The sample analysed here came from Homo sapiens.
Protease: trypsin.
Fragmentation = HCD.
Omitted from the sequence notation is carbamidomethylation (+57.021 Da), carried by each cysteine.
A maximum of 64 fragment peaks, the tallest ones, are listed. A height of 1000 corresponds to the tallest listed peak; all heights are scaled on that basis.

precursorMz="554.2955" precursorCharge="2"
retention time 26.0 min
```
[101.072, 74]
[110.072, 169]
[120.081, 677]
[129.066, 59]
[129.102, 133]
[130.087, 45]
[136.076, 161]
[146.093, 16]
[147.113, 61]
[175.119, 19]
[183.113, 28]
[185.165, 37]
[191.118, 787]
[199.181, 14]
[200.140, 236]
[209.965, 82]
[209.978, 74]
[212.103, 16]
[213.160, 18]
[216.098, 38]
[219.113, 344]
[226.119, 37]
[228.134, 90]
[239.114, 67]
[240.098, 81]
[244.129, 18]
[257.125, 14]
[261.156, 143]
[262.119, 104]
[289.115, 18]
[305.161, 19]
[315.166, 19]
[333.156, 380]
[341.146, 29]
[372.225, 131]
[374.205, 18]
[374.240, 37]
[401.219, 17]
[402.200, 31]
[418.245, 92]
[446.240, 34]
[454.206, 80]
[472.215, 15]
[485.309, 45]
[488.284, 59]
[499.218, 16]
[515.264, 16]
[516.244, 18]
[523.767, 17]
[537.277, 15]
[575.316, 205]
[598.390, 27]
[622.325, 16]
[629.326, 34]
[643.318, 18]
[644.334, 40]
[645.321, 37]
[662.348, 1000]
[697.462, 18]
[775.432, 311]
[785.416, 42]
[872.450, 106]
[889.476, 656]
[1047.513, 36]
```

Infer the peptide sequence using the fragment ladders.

For precursor m/z 554.2955 and charge 2+: neutral mass 1106.576 Da.

y-ion ladder, read starting at the C-terminus, from H2O plus a proton (19.018):
y1 147.113: +128.095 = K
y2 261.156: +114.043 = N
y3 374.240: +113.084 = L/I
y4 488.284: +114.044 = N
y5 575.316: +87.032 = S
y6 662.348: +87.032 = S
y7 775.432: +113.084 = L/I
y8 889.476: +114.044 = N
Gap between the last y ion and the whole peptide (MH+): 218.11 = maybe A + F; order not shown

b fragments, read from the N-terminus, starting with one proton (1.007):
b2 219.113: +218.106 = maybe A + F; order not shown
b3 333.156: +114.043 = N
b4 446.240: +113.084 = L/I

What the steps support is [gap 218.106]NLSSNLNK; they leave the rest open. L is written for L/I.

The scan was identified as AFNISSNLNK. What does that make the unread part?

AF accounts for the 218.106 gap (calc. 218.106).
Total: 1106.572 Da calculated, 1106.576 Da from the precursor.

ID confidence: near certain, 99%
Explained peaks: {"120.081": "imm(F)", "129.102": "y(1)-H2O", "130.087": "y(1)-NH3", "147.113": "y(1)", "191.118": "a(2)", "200.140": "NI-CO internal", "219.113": "b(2)", "228.134": "NI internal", "244.129": "y(2)-NH3", "261.156": "y(2)", "262.119": "FN internal", "289.115": "SSN internal", "305.161": "a(3)", "315.166": "NIS internal", "333.156": "b(3)", "374.240": "y(3)", "402.200": "NISS internal", "418.245": "a(4)", "446.240": "b(4)", "488.284": "y(4)", "515.264": "b(5)-H2O", "516.244": "b(5)-NH3", "575.316": "y(5)", "644.334": "y(6)-H2O", "645.321": "y(6)-NH3", "662.348": "y(6)", "775.432": "y(7)", "872.450": "y(8)-NH3", "889.476": "y(8)"}